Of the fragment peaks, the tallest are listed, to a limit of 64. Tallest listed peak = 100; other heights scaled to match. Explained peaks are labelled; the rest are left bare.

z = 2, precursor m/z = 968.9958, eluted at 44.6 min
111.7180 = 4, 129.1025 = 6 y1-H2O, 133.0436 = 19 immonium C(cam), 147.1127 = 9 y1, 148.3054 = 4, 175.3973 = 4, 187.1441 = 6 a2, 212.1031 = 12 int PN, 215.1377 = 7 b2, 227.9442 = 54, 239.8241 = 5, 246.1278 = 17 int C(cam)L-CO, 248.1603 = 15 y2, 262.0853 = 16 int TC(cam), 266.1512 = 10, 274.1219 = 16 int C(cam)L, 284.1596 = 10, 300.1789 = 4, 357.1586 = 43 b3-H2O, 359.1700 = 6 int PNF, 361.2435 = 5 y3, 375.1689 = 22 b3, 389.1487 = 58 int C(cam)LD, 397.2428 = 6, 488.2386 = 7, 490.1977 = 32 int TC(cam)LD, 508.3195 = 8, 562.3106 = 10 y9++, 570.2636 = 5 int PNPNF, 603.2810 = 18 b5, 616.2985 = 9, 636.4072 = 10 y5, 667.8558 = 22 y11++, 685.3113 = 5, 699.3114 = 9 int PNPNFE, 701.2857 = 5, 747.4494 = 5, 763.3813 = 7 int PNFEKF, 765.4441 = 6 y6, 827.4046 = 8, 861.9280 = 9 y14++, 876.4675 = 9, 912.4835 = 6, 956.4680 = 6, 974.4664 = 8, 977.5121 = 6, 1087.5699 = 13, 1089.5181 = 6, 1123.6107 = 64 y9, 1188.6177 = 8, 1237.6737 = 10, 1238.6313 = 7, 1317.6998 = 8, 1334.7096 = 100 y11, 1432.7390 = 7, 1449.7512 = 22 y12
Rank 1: ITC(cam)LDPNPNFEKFLTK
Assignment confidence: 0.99
Mods: carbamidomethylation on C3 | Precursor error: +0.3 ppm | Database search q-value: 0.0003 | Measured neutral mass: 1935.977 Da

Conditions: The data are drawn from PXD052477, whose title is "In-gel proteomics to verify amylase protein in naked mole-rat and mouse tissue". The study's record names Mus musculus and Heterocephalus glaber. The sample: extract: in-gel tryptic digest. Peptides were produced with trypsin as the protease. For these measurements the instrument was Orbitrap Exploris 480 and fragmentation was done by HCD.